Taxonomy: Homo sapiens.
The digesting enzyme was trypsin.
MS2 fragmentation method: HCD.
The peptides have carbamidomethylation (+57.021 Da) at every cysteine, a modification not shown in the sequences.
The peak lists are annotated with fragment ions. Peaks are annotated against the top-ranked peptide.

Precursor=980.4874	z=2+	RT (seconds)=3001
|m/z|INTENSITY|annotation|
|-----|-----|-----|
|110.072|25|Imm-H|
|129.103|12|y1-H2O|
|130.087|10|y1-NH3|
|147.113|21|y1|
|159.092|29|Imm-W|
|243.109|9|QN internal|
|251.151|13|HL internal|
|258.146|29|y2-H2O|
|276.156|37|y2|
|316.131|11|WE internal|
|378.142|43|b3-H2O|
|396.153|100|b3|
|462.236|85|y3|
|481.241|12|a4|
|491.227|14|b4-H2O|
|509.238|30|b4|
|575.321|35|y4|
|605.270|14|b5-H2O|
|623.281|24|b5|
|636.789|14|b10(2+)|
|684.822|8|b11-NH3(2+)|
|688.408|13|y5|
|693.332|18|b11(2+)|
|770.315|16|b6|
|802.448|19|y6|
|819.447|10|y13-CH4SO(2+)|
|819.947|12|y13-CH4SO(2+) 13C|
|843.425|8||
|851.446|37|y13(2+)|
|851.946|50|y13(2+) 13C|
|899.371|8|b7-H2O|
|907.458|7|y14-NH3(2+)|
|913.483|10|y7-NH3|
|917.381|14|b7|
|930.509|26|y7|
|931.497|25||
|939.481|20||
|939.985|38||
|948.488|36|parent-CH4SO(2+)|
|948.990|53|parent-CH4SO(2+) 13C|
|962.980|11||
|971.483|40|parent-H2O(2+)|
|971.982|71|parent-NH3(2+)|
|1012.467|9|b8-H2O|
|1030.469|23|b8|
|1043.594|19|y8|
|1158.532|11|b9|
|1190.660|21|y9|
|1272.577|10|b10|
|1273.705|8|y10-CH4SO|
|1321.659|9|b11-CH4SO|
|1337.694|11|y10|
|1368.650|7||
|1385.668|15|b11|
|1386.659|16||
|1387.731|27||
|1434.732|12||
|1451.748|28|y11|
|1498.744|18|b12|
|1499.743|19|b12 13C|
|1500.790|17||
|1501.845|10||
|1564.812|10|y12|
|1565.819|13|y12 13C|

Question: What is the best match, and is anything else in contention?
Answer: EEHLNM(+15.99)FIQNLLWEK, probability 99%

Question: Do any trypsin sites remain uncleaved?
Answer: No.

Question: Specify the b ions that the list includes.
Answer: b3, b4, b5, b6, b7, b8, b9, b10, b11 and b12.

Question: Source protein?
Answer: Zinc-regulated GTPase metalloprotein activator 1E (ZNG1E, Q5RIA9), residues 287 to 301 (not unique: other genes encoding it, 4).

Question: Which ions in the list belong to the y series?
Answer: y1, y2, y3, y4, y5, y6, y7, y8, y9, y10, y11, y12 and y13.